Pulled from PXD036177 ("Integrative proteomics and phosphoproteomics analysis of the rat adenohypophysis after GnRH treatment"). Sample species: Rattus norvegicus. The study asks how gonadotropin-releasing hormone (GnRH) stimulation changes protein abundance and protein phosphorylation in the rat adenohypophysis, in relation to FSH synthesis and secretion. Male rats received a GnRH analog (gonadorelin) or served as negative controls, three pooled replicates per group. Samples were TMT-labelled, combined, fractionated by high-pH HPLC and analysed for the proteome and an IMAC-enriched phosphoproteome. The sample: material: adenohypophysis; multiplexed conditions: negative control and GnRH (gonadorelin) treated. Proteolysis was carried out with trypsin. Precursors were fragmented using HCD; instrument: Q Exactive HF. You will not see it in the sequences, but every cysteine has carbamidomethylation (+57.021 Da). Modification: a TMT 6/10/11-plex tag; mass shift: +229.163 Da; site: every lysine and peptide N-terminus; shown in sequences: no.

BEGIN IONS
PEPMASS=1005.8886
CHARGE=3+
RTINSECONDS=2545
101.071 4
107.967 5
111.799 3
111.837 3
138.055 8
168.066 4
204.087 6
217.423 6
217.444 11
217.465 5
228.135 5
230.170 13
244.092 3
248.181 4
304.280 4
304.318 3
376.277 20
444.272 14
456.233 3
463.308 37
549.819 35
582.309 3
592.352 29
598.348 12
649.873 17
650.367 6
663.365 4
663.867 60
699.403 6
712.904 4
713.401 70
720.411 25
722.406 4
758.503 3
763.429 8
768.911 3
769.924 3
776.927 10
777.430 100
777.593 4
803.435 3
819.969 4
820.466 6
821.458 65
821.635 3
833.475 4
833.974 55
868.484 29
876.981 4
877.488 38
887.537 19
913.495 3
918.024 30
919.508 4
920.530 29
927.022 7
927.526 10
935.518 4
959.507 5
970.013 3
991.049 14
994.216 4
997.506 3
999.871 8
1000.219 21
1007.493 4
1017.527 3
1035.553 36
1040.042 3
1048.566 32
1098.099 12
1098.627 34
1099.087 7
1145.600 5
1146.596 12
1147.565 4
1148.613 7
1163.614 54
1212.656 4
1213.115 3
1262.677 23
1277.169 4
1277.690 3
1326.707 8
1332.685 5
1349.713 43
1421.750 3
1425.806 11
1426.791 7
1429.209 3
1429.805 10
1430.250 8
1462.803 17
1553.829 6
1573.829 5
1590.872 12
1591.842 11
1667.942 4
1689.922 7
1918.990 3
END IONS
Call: GNKEPNPMVQLSVQDVTQESK (99%)
Formula: C121[13C]12H222N31[15N]3O42S
Calculated mass: 3014.6315 Da
Error: +4.1 ppm
From protein: Extended synaptotagmin-1 (Esyt1, Q9Z1X1)
Location: 487-507
Organism: Rattus norvegicus
Fragment annotation: 777.430 is b10++; 713.401 is b9++; 821.458 is y5; 663.867 is b8++; 833.974 is b11++; 1163.614 is y8; 1349.713 is y10; 877.488 is b12++; 463.308 is y2; 1035.553 is y7; 549.819 is b6++; 1098.627 is b6; 1048.566 is b15++; 918.024 is b13-H2O++; 592.352 is y3; 920.530 is y6; 868.484 is b12-H2O++; 720.411 is y4; 1262.677 is y9; 1000.219 is parent-NH3+++; 376.277 is y1; 887.537 is b4; 1462.803 is y11; 444.272 is b4++; 991.049 is b14++; 230.170 is intact tag; 598.348 is b7++; 1146.596 is y8-NH3; 1098.099 is b16++; 1425.806 is b9; 927.526 is b13++ M+1; 1689.922 is y13; 927.022 is b13++; 1148.613 is b17++; 1145.600 is y8-H2O; 1573.829 is y12-NH3; 1332.685 is y10-NH3; 959.507 is y15++; 228.135 is VQ internal; 1212.656 is b18++; 1277.169 is b19++; 101.071 is Imm-Q; 1040.042 is b15-NH3++; 244.092 is QD internal; 768.911 is b10-NH3++; 582.309 is y8++